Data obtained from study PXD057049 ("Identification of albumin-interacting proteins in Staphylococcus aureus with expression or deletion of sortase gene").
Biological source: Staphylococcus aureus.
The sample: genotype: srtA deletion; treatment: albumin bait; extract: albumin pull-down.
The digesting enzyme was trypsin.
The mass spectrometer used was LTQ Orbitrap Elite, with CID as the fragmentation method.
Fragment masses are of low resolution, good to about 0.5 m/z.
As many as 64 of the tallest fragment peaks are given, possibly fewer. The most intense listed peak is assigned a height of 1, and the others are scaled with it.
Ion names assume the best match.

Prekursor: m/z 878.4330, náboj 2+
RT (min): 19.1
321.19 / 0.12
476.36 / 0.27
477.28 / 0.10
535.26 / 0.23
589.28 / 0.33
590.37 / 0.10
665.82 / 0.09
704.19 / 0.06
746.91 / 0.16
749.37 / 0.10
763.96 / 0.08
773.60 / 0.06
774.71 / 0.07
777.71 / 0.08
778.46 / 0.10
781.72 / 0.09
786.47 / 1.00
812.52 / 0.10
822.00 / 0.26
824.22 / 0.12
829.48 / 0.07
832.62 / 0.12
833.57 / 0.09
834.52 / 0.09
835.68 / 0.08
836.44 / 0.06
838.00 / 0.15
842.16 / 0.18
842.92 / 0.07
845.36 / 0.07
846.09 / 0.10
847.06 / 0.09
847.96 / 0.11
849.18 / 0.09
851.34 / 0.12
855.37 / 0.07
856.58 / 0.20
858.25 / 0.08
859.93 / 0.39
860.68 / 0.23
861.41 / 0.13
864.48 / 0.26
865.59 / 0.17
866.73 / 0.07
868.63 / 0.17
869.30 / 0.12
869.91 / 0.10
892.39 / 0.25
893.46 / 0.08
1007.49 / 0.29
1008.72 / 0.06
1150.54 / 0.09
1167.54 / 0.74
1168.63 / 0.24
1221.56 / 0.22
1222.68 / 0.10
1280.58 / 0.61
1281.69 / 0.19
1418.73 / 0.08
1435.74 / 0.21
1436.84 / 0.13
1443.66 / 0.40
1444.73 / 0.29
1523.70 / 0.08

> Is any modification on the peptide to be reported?
Modified: yes (carbamidomethylation on C6).

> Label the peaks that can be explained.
{"y3+ +SSK": 321.19, "y5+ +TI": 535.26, "y7+ +QD": 778.46, "y8+ +N": 892.39, "y9+ +D": 1007.49, "y10+ +C[Carbamidomethyl]": 1167.54, "y11+ +I": 1280.58, "y12+ +Y": 1443.66, "y13++ +K": 786.47, "y14++ +A": 822.00, "b4+": 476.36, "b5+ +I": 589.28, "b6+ +C[Carbamidomethyl]": 749.37, "b7+ +D": 864.48, "b10+ +NQD": 1221.56, "b12+ +TI": 1435.74, "b12-NH3+": 1418.73, "prec-H2O++": 869.30, "b4+ M+1": 477.28, "b5+ M+1": 590.37, "b7+ M+1": 865.59, "y8+ M+1": 893.46, "y10+ M+1": 1168.63, "b10+ M+1": 1222.68, "y11+ M+1": 1281.69, "b12+ M+1": 1436.84, "y12+ M+1": 1444.73}

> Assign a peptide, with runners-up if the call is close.
  LAKYIC[Carbamidomethyl]DNQDTISSK 0.99

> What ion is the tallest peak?
The ion y13++ gives the peak at m/z 786.47; it corresponds to the last 13 residues (KYICDNQDTISSK), charge 2+.

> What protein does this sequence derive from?
Albumin (ALB, P02769, Bos taurus), residues 283 to 297.